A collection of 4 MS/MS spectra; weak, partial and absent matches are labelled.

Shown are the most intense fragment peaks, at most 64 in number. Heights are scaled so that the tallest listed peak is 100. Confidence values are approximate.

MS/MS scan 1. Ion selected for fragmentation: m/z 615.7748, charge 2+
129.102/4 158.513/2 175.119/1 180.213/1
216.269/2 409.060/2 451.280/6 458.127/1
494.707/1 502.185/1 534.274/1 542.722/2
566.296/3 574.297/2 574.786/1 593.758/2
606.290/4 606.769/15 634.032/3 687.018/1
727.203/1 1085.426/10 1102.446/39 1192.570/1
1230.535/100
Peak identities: nothing assigned
Proposed sequence: unknown
Neutral mass: 1229.535 Da

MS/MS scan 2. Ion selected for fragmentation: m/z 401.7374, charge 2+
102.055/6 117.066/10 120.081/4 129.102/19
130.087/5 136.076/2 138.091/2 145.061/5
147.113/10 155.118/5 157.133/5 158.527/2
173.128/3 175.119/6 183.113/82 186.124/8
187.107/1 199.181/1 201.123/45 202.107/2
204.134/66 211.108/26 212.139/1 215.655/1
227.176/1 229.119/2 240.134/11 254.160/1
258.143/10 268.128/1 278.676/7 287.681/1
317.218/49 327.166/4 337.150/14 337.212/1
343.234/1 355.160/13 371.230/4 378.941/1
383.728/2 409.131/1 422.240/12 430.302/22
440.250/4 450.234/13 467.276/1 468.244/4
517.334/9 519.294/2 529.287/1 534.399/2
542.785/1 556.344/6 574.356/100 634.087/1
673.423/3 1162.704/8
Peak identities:
y1	147.113
y2	204.134
y3	317.218
y4	430.302
y4²⁺	215.655
y5	517.334
y6	574.356
y6²⁺	287.681
y7	673.423
y7²⁺	337.212
b2	229.119
y1-H2O	129.102
y1-NH3	130.087
y2-H2O	186.124
y2-NH3	187.107
y6-H2O	556.344
y6-H2O²⁺	278.676
b2-H2O	211.108
b3-H2O	268.128
b4-H2O	355.160
b5-H2O	468.244
a1	102.055
a2	201.123
a3	258.143
internal-GS-CO	117.066
internal-GS	145.061
internal-II-CO	199.181
internal-II	227.176
internal-GSII	371.230
Proposed sequence: EVGSIIGK, near certain, 99%
Neutral mass: 801.460 Da

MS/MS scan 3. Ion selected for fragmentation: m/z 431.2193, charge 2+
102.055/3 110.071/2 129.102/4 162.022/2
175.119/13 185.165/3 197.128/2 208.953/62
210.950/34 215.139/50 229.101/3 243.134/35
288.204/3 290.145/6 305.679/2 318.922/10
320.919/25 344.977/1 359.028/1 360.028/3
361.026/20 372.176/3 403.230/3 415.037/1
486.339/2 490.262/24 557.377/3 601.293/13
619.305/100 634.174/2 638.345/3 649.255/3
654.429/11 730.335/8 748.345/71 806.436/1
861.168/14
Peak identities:
y1	175.119
y2	290.145
y3	403.230
y4	490.262
y5	619.305
y6	748.345
b2	243.134
b3	372.176
y5-H2O	601.293
y6-H2O	730.335
a2	215.139
imm E	102.055
Proposed sequence: IEESIDR, very likely, 95%
Neutral mass: 860.424 Da

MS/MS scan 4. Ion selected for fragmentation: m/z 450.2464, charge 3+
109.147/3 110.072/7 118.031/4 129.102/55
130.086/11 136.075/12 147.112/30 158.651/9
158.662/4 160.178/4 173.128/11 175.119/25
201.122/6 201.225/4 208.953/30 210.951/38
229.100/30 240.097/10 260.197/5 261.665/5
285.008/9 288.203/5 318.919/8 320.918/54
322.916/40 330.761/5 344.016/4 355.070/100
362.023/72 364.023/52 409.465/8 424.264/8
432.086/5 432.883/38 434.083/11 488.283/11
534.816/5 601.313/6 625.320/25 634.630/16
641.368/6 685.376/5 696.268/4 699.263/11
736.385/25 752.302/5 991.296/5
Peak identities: nothing assigned
Proposed sequence: none found
Neutral mass: 1347.717 Da

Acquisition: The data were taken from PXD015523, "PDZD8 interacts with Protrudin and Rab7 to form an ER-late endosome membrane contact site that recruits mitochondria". The sample was prepared from Homo sapiens. The protease here was trypsin. Data acquired on Q Exactive Plus. Fragment m/z values are singly charged equivalents where a charge could be assigned, and as recorded otherwise.